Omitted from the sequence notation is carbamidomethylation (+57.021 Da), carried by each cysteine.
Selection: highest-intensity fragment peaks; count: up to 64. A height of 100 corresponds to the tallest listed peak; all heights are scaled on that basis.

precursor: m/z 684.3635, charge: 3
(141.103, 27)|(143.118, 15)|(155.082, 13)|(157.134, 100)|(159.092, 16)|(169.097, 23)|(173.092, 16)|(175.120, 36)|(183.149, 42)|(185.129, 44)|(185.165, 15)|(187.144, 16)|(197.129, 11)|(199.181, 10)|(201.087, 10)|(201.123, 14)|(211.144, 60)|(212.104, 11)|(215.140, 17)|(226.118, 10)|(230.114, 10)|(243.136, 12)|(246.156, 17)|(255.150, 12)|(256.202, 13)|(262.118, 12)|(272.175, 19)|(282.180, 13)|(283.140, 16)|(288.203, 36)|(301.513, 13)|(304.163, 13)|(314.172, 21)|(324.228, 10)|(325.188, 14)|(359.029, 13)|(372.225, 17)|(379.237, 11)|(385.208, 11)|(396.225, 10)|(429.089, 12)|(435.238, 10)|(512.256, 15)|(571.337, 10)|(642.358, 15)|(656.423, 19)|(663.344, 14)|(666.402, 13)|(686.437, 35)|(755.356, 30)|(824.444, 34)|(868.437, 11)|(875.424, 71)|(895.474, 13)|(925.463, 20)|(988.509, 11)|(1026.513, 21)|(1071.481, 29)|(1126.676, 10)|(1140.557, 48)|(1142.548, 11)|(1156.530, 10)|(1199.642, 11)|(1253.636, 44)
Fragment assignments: 157.134 = a2; 159.092 = imm. W; 175.120 = y1; 185.129 = b2; 212.104 = internal GAT-H2O; 230.114 = internal GAT; 246.156 = y2; 314.172 = b3; 385.208 = b4; 512.256 = y4; 755.356 = y6; 868.437 = y7; 925.463 = y8; 1026.513 = y9; 1140.557 = y10; 1253.636 = y11
Assignment: AIEAAGATIINTGIGWHEAR (99%)
Modified residues: none
Formula: C90H143N27O28
Calculated monoisotopic mass: 2050.0596 Da
Precursor mass error: +4.4 ppm
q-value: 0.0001
Residues whose order the peaks leave open: A1-I2, A5-I9, G15-W16, H17-E18

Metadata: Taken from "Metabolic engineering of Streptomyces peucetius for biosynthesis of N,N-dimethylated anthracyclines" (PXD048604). The biological material was derived from Streptomyces peucetius subsp. caesius. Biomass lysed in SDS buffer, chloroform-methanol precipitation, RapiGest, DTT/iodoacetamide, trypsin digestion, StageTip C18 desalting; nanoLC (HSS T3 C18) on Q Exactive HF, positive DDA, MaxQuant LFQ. The proteins underwent trypsin digestion. Instrument: Q Exactive HF; fragmentation: HCD.